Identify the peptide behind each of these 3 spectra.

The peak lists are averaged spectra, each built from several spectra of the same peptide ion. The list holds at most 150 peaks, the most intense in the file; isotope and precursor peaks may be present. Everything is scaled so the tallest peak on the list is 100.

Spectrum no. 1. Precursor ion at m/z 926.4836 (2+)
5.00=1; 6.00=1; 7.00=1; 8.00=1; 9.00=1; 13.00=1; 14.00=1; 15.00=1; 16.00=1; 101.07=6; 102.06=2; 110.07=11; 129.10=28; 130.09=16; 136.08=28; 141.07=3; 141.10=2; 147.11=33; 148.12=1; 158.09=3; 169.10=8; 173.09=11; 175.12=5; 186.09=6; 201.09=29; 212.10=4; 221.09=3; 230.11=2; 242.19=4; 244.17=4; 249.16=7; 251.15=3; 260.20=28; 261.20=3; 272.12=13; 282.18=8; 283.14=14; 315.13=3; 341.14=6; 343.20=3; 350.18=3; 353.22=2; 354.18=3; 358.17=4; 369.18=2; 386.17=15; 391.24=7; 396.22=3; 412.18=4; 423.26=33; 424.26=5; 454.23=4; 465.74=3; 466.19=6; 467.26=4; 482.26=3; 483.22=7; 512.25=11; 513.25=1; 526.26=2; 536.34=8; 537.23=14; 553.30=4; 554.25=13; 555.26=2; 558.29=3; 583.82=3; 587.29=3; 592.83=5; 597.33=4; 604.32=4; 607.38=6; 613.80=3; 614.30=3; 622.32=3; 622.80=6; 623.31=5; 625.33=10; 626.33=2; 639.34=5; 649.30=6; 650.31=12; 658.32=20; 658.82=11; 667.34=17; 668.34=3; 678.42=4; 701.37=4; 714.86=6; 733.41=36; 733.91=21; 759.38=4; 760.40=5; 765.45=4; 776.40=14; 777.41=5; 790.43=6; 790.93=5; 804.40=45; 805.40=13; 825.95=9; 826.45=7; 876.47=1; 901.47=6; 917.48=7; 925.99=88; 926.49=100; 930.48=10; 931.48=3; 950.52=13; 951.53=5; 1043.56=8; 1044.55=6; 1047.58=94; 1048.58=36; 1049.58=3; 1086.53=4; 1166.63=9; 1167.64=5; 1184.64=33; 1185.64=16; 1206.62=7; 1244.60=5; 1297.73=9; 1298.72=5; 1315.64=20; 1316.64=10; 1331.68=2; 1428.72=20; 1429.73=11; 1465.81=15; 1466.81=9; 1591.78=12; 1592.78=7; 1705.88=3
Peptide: AEAN(deam)PALHPGQSAAIYLK (0.99)
Peak annotations:
147.11: y1
260.20: y2
423.26: y3
536.34: y4
607.38: y5
678.42: y6
765.45: y7
950.52: y9
1047.58: y10
1184.64: y11
592.83: y11^2+
1297.73: y12
1465.81: y14
733.41: y14^2+
201.09: b2
272.12: b3
129.10: y1-H2O
130.09: y1-NH3
242.19: y2-H2O
1166.63: y11-H2O
583.82: y11-H2O^2+
466.19: b5-H2O
537.23: b6-H2O
650.31: b7-H2O
173.09: a2
917.48: precursor-H2O^2+
926.49: precursor^2+
141.10: int. PA-CO
158.09: int. GQ-CO
169.10: int. PA
186.09: int. GQ
212.10: int. SAA-H2O
230.11: int. SAA
251.15: int. LH
282.18: int. PAL
283.14: int. PGQ
343.20: int. SAAI
358.17: int. QSAA
512.25: int. PGQSAA
101.07: imm Q
102.06: imm E
110.07: imm H
136.08: imm Y
148.12: y1 13C
261.20: y2 13C
424.26: y3 13C
513.25: int. PGQSAA 13C
733.91: y14^2+ 13C
951.53: y9 13C
1048.58: y10 13C
1049.58: y10 13C2
1167.64: y11-H2O 13C
1185.64: y11 13C
1298.72: y12 13C
1466.81: y14 13C

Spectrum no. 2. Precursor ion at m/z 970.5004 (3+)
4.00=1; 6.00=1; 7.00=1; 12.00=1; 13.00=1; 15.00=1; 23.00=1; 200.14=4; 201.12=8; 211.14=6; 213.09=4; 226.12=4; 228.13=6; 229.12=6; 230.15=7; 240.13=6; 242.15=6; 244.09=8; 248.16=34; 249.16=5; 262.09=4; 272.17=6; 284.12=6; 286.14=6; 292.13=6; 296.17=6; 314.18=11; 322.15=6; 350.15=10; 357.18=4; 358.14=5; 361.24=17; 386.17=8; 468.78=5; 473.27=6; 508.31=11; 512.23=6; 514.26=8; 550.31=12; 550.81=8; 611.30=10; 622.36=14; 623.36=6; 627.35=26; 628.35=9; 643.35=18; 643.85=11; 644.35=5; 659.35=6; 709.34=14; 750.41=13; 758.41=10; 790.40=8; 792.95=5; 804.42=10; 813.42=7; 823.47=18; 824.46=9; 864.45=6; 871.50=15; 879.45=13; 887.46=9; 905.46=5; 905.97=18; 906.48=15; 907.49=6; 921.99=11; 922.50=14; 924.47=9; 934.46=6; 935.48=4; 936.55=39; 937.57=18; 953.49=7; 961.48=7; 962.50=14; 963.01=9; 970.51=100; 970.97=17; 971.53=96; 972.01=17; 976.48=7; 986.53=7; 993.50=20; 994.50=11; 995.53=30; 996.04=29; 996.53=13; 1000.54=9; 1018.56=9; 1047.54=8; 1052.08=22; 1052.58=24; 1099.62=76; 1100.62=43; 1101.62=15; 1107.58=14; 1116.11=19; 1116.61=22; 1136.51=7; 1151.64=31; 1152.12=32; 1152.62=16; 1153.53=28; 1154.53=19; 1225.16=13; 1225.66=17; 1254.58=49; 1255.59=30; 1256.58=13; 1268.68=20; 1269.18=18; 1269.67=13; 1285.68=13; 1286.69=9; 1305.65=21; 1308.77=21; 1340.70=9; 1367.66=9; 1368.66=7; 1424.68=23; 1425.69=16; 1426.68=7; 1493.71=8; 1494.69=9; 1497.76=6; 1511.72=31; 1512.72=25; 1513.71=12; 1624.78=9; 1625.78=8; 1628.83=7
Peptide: AANEKLPVLYWLSGLTC(cam)NEQNFITK (0.99)
Peak annotations:
248.16: y2
361.24: y3
508.31: y4
622.36: y5
750.41: y6
879.45: y7
993.50: y8
1153.53: y9
1254.58: y10
1367.66: y11
1424.68: y12
1511.72: y13
1624.78: y14
386.17: b4
514.26: b5
627.35: b6
314.18: b6^2+
823.47: b8
936.55: b9
468.78: b9^2+
1099.62: b10
550.31: b10^2+
1285.68: b11
643.35: b11^2+
230.15: y2-H2O
976.48: y8-NH3
1136.51: y9-NH3
1493.71: y13-H2O
1494.69: y13-NH3
1268.68: b11-NH3
970.51: precursor^3+
201.12: int. LS
211.14: int. LP
244.09: int. NE
262.09: int. TC(cam)
322.15: int. YW-CO
350.15: int. YW
473.27: int. PVLY
659.35: int. PVLYW
249.16: y2 13C
550.81: b10^2+ 13C
623.36: y5 13C
628.35: b6 13C
643.85: b11^2+ 13C
644.35: b11^2+ 13C2
824.46: b8 13C
937.57: b9 13C
994.50: y8 13C
1100.62: b10 13C
1101.62: b10 13C2
1154.53: y9 13C
1255.59: y10 13C
1256.58: y10 13C2
1269.67: b11-NH3 13C
1286.69: b11 13C
1368.66: y11 13C
1425.69: y12 13C
1426.68: y12 13C2
1512.72: y13 13C
1513.71: y13 13C2
1625.78: y14 13C

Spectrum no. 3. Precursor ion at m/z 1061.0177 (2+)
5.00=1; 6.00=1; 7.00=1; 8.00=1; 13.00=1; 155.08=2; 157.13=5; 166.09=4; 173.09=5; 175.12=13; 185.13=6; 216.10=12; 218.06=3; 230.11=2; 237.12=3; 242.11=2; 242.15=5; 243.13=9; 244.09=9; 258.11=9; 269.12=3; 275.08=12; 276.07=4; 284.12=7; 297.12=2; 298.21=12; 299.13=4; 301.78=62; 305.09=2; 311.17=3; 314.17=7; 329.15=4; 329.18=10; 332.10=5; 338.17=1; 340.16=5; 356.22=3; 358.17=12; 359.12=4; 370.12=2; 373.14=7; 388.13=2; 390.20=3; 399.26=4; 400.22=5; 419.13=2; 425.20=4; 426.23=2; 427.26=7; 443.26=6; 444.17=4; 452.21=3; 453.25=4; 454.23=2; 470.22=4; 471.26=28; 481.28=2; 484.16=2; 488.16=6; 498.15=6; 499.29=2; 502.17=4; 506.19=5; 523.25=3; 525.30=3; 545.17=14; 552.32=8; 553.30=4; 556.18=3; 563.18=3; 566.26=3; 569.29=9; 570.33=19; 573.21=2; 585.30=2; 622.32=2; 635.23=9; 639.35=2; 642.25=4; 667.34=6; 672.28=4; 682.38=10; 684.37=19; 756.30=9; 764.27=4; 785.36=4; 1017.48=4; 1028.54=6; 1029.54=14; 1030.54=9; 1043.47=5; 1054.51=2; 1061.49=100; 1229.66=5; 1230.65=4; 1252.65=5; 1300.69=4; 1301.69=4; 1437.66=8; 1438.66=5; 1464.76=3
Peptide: AASQLVNPGESVVINC(cam)GSTAF (0.99)
Peak annotations:
166.09: y1
237.12: y2
338.17: y3
425.20: y4
642.25: y6
756.30: y7
1437.66: y14
230.11: b3
358.17: b4
471.26: b5
570.33: b6
684.37: b7
1054.51: b11
1252.65: b13
340.16: b4-H2O
453.25: b5-H2O
454.23: b5-NH3
552.32: b6-H2O
553.30: b6-NH3
667.34: b7-NH3
443.26: a5
269.12: int. NPG
284.12: int. PGE
305.09: int. C(cam)GS
311.17: int. VNP
329.18: int. SQL
332.10: int. NC(cam)G
399.26: int. SVVI
400.22: int. ASQL
419.13: int. NC(cam)GS
470.22: int. PGESV
569.29: int. PGESVV
1438.66: y14 13C

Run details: Sample: Escherichia coli. Fragmentation = HCD.